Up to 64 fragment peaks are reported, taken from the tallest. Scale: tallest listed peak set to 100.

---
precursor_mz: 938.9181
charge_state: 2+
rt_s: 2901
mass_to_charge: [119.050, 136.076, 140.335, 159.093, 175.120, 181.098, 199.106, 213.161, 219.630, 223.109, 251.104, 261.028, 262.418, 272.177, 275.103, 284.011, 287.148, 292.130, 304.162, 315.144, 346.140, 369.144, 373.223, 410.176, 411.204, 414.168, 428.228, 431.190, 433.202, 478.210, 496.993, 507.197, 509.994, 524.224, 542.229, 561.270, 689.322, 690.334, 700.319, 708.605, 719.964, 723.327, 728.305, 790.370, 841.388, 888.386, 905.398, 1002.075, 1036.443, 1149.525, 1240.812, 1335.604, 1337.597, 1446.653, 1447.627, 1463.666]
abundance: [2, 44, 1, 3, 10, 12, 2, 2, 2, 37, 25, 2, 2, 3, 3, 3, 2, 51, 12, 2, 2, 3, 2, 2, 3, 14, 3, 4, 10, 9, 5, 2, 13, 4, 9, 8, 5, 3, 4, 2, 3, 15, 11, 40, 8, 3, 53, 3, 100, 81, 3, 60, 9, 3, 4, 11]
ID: SYYQWLMDTQQEER, probability 99%
Molecular formula: C82H117N21O28S | Calculated monoisotopic mass: 1875.8098 Da | Explained intensity: 86% | Source protein: Intraflagellar transport protein 172 homolog (IFT172, Q9UG01) | Species: Homo sapiens | Residues whose order the peaks leave open: S1-Y2
Assigned peaks:
136.076	Y immonium
159.093	W immonium
175.120	y1
223.109	a2
251.104	b2
292.130	internal YQ
304.162	y2
315.144	internal QW
414.168	b3
428.228	internal QWL
433.202	y3
478.210	internal YQW
524.224	b4-H2O
542.229	b4
561.270	y4
689.322	y5
723.327	y11-H2O++
728.305	b5
790.370	y6
841.388	b6
905.398	y7
1036.443	y8
1149.525	y9
1335.604	y10
1446.653	y11-NH3
1463.666	y11

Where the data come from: Species: Homo sapiens. The digesting enzyme was trypsin. Method used for fragmentation: HCD.